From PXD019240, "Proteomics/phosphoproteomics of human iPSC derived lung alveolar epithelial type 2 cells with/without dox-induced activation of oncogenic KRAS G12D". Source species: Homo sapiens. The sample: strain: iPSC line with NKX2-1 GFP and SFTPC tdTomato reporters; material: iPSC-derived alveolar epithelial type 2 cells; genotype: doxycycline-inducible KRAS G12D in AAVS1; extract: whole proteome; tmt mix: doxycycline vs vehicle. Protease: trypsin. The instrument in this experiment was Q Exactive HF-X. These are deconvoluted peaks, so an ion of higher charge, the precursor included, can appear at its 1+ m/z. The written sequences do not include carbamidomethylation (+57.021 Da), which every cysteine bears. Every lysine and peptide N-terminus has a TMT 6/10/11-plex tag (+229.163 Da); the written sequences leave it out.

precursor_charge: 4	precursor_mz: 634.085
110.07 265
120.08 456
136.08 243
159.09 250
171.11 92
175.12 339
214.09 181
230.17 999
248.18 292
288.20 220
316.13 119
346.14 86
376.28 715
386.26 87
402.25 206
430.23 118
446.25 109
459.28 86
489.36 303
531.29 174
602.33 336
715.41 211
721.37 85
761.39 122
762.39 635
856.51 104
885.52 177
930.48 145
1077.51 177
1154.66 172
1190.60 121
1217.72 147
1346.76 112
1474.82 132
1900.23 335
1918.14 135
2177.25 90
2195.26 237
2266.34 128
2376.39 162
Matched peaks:
175.12: y1 +R
402.25: y4 +AGV
531.29: y5 +E
602.33: y6 +A
715.41: y7 +L
885.52: y9 +GL
459.28: b2 +TQ
762.39: b5 +TSD
930.48: b7 +PA
1077.51: b8 +M(+15.99)
1190.60: b9 +L
316.13: int PAM(+15.99)
346.14: int PTM(+15.99)
230.17: cleaved tag
Best hit: TQTSDPAM(+15.99)LPTM(+15.99)IGLLAEAGVR
Estimated probability: 99%
Mods: oxidation on M8 and oxidation on M12
Elemental formula: C105[13C]4H186N27[15N]O36S2
Monoisotopic mass: 2532.3131 Da
Intensity explained: 42%
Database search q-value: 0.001
Taxon: Homo sapiens
Observed mass: 2532.311 Da
Stretches of unproven order: T1-Q2, T3-D5, P6-A7, P10-I13, G14-L15, A19-V21